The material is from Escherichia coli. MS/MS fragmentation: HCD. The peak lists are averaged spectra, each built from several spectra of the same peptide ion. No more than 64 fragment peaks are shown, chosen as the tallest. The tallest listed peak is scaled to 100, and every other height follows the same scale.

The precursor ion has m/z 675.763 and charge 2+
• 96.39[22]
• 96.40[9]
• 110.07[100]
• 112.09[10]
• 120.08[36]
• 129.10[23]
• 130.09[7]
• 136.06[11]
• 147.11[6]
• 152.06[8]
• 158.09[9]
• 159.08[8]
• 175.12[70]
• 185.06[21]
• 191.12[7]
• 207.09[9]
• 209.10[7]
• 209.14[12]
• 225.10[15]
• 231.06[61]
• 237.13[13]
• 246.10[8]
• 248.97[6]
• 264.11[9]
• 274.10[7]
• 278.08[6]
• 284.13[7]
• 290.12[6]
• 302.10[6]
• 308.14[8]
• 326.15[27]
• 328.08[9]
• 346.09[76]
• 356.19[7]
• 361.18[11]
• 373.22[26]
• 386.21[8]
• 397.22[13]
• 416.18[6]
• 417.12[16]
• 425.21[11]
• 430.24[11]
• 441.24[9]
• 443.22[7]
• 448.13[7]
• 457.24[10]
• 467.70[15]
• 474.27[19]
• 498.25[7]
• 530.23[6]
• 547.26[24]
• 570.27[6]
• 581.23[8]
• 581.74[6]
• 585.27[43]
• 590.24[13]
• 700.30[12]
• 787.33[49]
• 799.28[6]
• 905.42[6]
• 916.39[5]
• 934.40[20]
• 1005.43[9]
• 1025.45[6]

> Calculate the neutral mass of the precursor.
The calculation (m/z − 1.00728) × 2 returns 1349.511 Da.

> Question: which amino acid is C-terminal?
R, that is, arginine.

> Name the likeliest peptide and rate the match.
DDDAFSDSHADR [secure, 99%]

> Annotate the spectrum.
175.12 -> y1, 361.18 -> y3, 498.25 -> y4, 585.27 -> y5, 700.30 -> y6, 787.33 -> y7, 934.40 -> y8, 467.70 -> y8++, 1005.43 -> y9, 231.06 -> b2, 346.09 -> b3, 417.12 -> b4, 158.09 -> y1-NH3, 916.39 -> y8-H2O, 328.08 -> b3-H2O, 207.09 -> int SH-H2O, 209.10 -> int HA, 225.10 -> int SH, 302.10 -> int DDA, 110.07 -> Imm-H, 112.09 -> Imm-R-NH3, 120.08 -> Imm-F

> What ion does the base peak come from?
The peak at m/z 110.07 belongs to Imm-H, i.e. the immonium ion of histidine.

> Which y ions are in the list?
y1, y3, y4, y5, y6, y7, y8 and y9.